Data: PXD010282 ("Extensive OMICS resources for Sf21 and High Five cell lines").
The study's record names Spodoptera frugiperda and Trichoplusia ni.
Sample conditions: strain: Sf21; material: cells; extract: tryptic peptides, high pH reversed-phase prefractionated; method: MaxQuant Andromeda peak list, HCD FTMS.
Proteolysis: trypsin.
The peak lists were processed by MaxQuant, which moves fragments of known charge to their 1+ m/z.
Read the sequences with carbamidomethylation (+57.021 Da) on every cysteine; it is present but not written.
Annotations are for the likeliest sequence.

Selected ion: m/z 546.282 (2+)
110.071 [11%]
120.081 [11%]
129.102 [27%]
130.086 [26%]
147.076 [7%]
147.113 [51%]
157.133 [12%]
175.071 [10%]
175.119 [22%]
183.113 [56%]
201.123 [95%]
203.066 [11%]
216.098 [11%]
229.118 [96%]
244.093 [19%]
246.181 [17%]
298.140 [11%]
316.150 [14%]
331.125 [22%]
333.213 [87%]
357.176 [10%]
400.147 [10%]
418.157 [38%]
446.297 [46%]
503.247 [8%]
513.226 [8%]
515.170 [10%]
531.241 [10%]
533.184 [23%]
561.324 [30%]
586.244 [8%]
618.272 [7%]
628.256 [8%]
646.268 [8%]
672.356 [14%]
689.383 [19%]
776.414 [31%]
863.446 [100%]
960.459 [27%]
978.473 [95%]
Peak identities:
  129.102 y1-H2O
  130.086 y1-NH3
  147.076 int. SS-CO
  147.113 y1
  175.071 int. SS
  201.123 a2
  203.066 int. DS
  216.098 int. SQ
  229.118 b2
  244.093 int. QD
  246.181 y2
  298.140 b3-H2O
  316.150 b3
  331.125 int. SQD
  333.213 y3
  357.176 int. QDI
  418.157 int. DSSQ
  446.297 y4
  503.247 a5
  513.226 b5-H2O
  531.241 b5
  561.324 y5
  618.272 a6
  628.256 b6-H2O
  646.268 b6
  672.356 y6-NH3
  689.383 y6
  776.414 y7
  863.446 y8
  960.459 y9-H2O
  978.473 y9
Top candidate: IDSSQDISVK, probability 99%
Monoisotopic mass: 1090.5506 Da
Explained intensity: 85%
Cleavages seen: 9 of 9
Precursor neutral mass: 1090.549 Da
Order not fixed by the main ion series: none